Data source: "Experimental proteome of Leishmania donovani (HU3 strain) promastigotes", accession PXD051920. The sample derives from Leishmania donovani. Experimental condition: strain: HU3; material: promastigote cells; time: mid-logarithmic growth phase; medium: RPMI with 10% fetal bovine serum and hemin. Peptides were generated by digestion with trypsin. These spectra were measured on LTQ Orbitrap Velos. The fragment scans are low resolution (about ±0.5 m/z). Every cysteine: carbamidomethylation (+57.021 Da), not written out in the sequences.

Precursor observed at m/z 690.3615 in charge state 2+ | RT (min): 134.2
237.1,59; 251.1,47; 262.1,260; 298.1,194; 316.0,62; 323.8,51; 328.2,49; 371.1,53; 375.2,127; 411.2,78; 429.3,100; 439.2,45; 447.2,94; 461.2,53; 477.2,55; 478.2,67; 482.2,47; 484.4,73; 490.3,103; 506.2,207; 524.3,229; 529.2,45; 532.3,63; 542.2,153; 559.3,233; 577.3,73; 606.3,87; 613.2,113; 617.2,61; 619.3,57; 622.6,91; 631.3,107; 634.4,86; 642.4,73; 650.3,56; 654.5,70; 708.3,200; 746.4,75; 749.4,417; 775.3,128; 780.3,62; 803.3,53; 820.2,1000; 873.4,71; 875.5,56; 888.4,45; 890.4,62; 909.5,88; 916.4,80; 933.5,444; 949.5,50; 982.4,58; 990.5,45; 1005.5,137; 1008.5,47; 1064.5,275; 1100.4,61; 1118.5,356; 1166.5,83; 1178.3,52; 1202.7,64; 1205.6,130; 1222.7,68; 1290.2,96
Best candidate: TTLMLADQMISR, 0.99
PTMs: none
Molecular formula: C57H102N16O19S2
Precursor error: +9.8 ppm
Explained intensity: 58%
Measured neutral mass: 1378.708 Da
Residues the ladder does not order: T1-L3
Annotation:
y2	262.1
b3-18	298.1
y3	375.2
b4	447.2
y4	506.2
a5	532.3
b5-18	542.2
b6-18	613.2
y5-17	617.2
b6	631.3
y5	634.4
b7	746.4
y6	749.4
y7-17	803.3
y7	820.2
y8-17	916.4
y8	933.5
b9	1005.5
y9	1064.5
b10-18	1100.4
b10	1118.5
b11	1205.6